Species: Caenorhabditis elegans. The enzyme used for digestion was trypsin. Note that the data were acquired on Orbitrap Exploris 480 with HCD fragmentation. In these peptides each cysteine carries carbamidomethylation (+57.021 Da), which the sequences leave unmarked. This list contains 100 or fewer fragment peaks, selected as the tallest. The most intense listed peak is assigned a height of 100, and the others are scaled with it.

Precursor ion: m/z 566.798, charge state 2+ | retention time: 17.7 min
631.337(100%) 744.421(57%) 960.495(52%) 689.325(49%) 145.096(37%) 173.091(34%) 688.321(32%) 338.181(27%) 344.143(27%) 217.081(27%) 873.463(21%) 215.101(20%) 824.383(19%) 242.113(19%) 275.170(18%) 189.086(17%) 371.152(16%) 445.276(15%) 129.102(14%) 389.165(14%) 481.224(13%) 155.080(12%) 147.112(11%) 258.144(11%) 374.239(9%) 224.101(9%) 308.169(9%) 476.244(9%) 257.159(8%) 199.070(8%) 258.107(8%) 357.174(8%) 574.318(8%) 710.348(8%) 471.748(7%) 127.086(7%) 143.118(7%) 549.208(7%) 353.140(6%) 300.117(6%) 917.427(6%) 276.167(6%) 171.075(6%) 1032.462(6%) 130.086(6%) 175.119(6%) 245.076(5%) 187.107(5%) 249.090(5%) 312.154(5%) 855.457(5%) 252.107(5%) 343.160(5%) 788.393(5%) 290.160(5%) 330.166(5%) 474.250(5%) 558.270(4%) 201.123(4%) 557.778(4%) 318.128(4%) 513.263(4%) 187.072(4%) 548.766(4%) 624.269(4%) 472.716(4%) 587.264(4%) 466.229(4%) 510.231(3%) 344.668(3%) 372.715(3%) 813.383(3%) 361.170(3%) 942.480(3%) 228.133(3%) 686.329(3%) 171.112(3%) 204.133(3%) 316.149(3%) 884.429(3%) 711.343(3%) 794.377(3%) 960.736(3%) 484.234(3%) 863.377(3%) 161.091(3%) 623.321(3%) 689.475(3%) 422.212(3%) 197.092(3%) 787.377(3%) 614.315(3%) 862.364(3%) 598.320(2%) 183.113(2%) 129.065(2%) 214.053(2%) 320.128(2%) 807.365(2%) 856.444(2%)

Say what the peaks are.
y1 +K = 147.112, y2 +Q = 275.170, y3 +V = 374.239, y4 +A = 445.276, y5 +E = 574.318, y6 +G = 631.337, y7 +I = 744.421, y7++ = 372.715, y8 +E = 873.463, y9 +S = 960.495, b2 +AT = 173.091, b4 +SE = 389.165, y1-H2O = 129.102, y1-NH3 = 130.086, y2-H2O = 257.159, y2-NH3 = 258.144, y6-NH3 = 614.315, y8-H2O = 855.457, y8-NH3 = 856.444, y9-H2O = 942.480, y9-H2O++ = 471.748, b2-H2O = 155.080, b3-H2O = 242.113, b4-H2O = 371.152, b5-H2O = 484.234, a2 = 145.096, a4 = 361.170, internal IG-CO = 143.118, internal TS-CO = 161.091, internal TS-H2O = 171.075, internal IG = 171.112, internal GE = 187.072, internal TS = 189.086, internal SE-H2O = 199.070, internal SE = 217.081, internal VQ = 228.133, internal GEA = 258.107, internal TSE-H2O = 300.117, internal SEI-H2O = 312.154, internal TSE = 318.128, internal SEI = 330.166, internal GEAV = 357.174

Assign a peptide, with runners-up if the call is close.
ATSEIGEAVQK
Match probability: 0.99

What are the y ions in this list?
y1, y2, y3, y4, y5, y6, y7, y8 and y9.

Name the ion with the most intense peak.
mz=631.337; ion=y6; description=the last 6 residues (GEAVQK), charge 1+

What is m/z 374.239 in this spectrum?
The peak at m/z 374.239 comes from y3, that is, the last 3 residues (VQK), charge 1+.

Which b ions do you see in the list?
b2 and b4.